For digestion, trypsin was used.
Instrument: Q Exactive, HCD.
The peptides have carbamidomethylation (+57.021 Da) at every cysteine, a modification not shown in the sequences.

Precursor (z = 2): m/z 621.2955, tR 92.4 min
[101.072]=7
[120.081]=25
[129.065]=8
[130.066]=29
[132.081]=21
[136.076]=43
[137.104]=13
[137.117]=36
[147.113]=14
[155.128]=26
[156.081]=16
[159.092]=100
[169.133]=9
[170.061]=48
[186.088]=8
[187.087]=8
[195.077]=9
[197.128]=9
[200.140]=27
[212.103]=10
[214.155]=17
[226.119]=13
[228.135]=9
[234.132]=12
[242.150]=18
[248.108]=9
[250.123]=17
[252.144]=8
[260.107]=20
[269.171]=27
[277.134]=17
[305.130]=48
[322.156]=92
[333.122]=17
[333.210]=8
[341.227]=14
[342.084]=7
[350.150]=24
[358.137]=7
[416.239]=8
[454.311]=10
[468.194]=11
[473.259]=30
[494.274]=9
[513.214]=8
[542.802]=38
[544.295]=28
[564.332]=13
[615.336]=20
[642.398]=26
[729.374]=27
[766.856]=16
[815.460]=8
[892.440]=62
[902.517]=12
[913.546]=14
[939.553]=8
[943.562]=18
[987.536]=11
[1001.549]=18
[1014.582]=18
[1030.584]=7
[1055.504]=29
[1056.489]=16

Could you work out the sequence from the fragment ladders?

For precursor m/z 621.2955 and charge 2+: neutral mass 1240.576 Da.

Start at 19.018 (water plus a proton) and follow the y series from the C-terminus:
y1 155.128: +136.110 = K(+8.01)
y2 269.171: +114.043 = N
y3 416.239: +147.068 = F
y4 473.259: +57.020 = G
y5 544.295: +71.036 = A
y6 615.336: +71.041 = A
y7 729.374: +114.038 = N
y8 892.440: +163.066 = Y
y9 1055.504: +163.064 = Y
Final y -> MH+: 186.08 = W

b series, read from the N-terminus, starting from a proton (1.007):
b2 350.150: +349.143 = a gap, perhaps W + Y
b3 513.214: +163.064 = Y

We match the spectrum to WYYNAAGFNK[Label:13C(6)15N(2)], calculated mass 1240.576 Da.

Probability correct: 0.99
What each peak is:
internal AG-CO 101.07
Imm-F 120.08
internal AG 129.07
Imm-Y 136.08
y1-H2O 137.12
y1 155.13
Imm-W 159.09
internal NA 186.09
y2-NH3 252.14
y2 269.17
a2 322.16
b2 350.15
y3 416.24
y4 473.26
b3 513.21
y5 544.30
y6 615.34
y7 729.37
y8 892.44
y9 1055.50